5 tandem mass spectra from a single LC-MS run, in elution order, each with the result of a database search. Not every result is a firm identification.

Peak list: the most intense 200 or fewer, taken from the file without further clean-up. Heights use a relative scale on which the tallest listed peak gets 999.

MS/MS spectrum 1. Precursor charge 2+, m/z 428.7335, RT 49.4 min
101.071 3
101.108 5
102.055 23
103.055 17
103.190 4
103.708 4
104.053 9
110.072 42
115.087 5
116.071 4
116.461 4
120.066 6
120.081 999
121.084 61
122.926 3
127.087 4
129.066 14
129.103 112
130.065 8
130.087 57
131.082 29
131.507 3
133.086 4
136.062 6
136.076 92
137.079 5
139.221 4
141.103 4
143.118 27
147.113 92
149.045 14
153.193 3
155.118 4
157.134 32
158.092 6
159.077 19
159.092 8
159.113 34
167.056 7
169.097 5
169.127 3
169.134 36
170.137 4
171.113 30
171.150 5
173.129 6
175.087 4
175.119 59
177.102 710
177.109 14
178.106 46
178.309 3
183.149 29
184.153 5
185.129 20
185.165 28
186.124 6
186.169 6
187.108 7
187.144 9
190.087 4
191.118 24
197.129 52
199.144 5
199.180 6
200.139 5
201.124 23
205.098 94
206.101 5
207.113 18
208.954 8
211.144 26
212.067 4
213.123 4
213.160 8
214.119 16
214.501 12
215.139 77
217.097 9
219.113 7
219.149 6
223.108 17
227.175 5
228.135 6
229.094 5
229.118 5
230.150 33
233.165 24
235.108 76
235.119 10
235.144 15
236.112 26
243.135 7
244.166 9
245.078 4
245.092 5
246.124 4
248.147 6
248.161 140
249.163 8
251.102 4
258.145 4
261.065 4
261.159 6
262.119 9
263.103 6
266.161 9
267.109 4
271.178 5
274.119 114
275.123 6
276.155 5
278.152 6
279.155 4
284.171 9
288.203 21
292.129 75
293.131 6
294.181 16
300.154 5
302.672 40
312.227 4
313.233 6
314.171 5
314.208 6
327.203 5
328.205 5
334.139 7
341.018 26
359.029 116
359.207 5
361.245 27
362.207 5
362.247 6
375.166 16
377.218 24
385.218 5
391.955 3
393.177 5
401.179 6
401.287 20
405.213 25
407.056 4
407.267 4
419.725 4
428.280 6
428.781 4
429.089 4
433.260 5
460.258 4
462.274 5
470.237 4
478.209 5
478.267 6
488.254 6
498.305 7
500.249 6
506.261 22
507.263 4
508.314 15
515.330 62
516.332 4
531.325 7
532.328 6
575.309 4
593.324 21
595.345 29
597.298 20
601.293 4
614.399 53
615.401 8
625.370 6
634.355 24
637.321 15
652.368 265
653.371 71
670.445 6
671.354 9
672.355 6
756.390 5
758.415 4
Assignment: GFGSFITK [fairly high, 95%]
PTMs: none | Cleavages seen: 6 of 7 | Stretches of unproven order: G1-F2
Peak identities: 120.081: immonium F, 177.102: a2+, 652.368: y6+, 248.161: y2+, 274.119: internal-FGS-H2O, 129.103: y1-H2O+, 205.098: b2+, 147.113: y1+, 215.139: internal-IT, 235.108: internal-SF, 292.129: internal-FGS, 653.371: y6+ 13C, 121.084: immonium F 13C, 130.087: y1-NH3+, 197.129: internal-IT-H2O, 178.106: a2+ 13C, 230.150: y2-H2O+, 595.345: y5+, 361.245: y3+, 236.112: internal-SF 13C, 405.213: internal-GSFI, 233.165: internal-FI-CO, 634.355: y6-H2O+, 207.113: internal-SF-CO, 508.314: y4+, 187.144: internal-IT-CO, 262.119: b3+, 217.097: internal-SF-H2O, 249.163: y2+ 13C, 261.159: internal-FI, 293.131: internal-FGS 13C, 362.247: y3+ 13C, 275.123: internal-FGS-H2O 13C, 478.209: b5-H2O+, 206.101: b2+ 13C, 362.207: internal-FIT, 101.108: immonium K, 419.725: precursor-H2O++

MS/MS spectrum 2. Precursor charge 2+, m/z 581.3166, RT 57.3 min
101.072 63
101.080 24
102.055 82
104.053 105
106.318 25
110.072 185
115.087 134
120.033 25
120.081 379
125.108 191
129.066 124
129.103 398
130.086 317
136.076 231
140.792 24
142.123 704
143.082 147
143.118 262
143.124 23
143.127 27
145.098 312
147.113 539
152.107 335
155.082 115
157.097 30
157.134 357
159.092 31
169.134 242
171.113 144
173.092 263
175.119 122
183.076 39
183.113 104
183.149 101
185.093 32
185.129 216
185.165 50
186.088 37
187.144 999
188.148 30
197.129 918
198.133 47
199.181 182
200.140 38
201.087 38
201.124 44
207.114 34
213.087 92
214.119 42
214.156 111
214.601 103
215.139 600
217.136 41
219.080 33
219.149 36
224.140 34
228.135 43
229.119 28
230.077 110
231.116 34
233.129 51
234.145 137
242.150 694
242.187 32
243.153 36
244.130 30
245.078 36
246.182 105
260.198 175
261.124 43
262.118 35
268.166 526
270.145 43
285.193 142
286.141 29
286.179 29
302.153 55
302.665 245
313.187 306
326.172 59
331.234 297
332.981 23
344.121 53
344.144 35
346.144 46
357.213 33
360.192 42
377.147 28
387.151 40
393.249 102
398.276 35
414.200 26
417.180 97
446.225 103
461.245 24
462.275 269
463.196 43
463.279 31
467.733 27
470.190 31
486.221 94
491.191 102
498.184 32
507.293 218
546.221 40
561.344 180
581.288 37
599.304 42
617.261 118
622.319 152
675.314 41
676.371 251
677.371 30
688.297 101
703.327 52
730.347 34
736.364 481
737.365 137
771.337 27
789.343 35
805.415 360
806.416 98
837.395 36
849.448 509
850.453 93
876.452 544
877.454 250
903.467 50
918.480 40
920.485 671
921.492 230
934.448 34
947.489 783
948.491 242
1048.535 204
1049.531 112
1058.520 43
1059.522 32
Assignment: AGIALNDNFVK [high, 99%]
PTMs: none | Cleavages seen: 9 of 10 | Stretches of unproven order: A1-G2
Peak identities: 242.150: b3+, 920.485: y8+, 147.113: y1+, 849.448: y7+, 736.364: y6+, 129.103: y1-H2O+, 120.081: immonium F, 130.086: y1-NH3+, 313.187: b4+, 921.492: y8+ 13C, 507.293: y4+, 622.319: y5+, 285.193: a4+, 737.365: y6+ 13C, 129.066: b2+, 214.156: a3+, 246.182: y2+, 393.249: y3+, 491.191: internal-NDNF, 850.453: y7+ 13C, 101.072: a2+, 344.121: internal-NDN, 243.153: b3+ 13C, 224.140: b3-H2O+, 377.147: internal-DNF, 414.200: internal-ALND

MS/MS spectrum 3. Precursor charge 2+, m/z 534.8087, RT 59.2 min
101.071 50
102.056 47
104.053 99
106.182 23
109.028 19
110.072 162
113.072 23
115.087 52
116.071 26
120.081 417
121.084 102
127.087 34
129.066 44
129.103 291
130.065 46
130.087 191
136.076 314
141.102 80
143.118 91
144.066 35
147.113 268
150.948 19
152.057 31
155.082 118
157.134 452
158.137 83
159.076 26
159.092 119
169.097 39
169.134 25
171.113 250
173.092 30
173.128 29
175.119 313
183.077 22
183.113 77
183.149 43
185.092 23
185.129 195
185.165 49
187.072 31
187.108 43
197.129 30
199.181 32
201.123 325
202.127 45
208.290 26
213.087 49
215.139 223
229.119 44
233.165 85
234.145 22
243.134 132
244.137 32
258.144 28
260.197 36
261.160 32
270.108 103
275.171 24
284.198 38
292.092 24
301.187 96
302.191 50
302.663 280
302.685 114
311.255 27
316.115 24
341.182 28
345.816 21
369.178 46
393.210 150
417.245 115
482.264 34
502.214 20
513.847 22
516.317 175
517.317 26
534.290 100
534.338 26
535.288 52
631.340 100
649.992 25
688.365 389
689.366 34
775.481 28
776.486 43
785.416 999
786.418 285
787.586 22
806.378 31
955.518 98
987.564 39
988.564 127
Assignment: LGLPGDVIER [high, 98%]
PTMs: none | Cleavages seen: 8 of 9 | Stretches of unproven order: I8-E9
Peak identities: 785.416: y7+, 688.365: y6+, 175.119: y1+, 786.418: y7+ 13C, 171.113: b2+, 516.317: y4+, 393.210: y7++, 417.245: y3+, 270.108: internal-PGD, 631.340: y5+, 955.518: y9+, 143.118: a2+, 102.056: immonium E, 369.178: internal-PGDV, 284.198: b3+, 482.264: internal-PGDVI, 689.366: y6+ 13C, 517.317: y4+ 13C

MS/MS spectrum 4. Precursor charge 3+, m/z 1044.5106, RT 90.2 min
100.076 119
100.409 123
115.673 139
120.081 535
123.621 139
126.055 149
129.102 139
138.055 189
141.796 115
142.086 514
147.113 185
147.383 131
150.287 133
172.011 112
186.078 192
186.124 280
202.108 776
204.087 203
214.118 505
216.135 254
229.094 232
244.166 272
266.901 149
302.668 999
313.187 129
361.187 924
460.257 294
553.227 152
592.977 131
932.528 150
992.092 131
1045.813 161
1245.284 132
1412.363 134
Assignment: not identified

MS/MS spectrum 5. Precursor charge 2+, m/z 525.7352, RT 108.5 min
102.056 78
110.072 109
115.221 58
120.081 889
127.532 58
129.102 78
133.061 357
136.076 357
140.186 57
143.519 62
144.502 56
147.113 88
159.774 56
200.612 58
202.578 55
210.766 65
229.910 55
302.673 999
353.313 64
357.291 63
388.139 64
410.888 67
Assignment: no peptide assigned

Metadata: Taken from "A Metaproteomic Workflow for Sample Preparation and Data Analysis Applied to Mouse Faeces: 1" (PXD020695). The sample: organism: mouse gut metagenome; material: faeces. Enzymatic digestion was performed using trypsin. The mass spectrometer used was Q Exactive HF, with HCD as the fragmentation method.